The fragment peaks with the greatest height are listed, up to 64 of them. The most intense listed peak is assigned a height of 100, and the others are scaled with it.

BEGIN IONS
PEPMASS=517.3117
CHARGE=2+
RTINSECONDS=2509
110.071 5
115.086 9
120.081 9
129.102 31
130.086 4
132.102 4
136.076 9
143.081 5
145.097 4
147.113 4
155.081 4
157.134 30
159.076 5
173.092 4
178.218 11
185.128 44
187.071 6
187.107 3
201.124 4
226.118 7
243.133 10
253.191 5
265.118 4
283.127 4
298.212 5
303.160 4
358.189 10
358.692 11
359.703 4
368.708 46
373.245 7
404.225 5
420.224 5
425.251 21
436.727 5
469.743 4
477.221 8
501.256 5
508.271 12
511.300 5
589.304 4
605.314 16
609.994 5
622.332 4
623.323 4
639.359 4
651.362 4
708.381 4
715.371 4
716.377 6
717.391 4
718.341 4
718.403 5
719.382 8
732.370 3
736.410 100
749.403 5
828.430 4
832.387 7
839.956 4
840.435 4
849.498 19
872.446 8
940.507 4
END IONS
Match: ALLPQNHKL
Probability correct: 98%
Runners-up: none in contention
Calculated mass: 1032.6080 Da | Bond coverage: 5 of 8 | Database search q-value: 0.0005
Annotated peaks: 110.071 (imm. H) | 132.102 (y(1)) | 157.134 (a(2)) | 185.128 (b(2)) | 226.118 (internal-PQ) | 298.212 (b(3)) | 368.708 (y(6)²⁺) | 425.251 (y(7)²⁺) | 477.221 (internal-PQNH) | 511.300 (y(4)) | 605.314 (internal-PQNHK) | 622.332 (y(5)-NH3) | 639.359 (y(5)) | 719.382 (y(6)-NH3) | 736.410 (y(6)) | 849.498 (y(7))

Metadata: Source species: Homo sapiens. Conditions of this sample: extract: HLA-I bound peptides (immunoprecipitation). Protease treatment was omitted before the peptides were measured. The peptide ions were fragmented by HCD; the mass spectrometer was Orbitrap Fusion Lumos.